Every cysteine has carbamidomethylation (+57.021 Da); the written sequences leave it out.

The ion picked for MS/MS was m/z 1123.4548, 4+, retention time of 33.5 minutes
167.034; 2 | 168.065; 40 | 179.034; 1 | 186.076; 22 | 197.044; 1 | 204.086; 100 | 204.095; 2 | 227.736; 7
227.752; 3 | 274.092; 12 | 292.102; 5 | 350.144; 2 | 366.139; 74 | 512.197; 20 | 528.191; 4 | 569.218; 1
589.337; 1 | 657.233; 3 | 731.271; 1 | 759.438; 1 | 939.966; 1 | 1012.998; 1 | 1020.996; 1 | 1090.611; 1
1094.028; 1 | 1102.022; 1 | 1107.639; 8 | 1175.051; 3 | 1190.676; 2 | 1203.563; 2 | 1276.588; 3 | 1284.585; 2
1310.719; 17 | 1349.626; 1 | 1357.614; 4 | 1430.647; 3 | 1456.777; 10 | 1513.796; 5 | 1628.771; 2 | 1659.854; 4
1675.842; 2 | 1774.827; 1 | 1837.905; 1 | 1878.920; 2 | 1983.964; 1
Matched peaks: no assignments
What it could be: unknown
Observed mass: 4489.790 Da

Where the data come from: The digesting enzyme was trypsin. Dissociation method: HCD.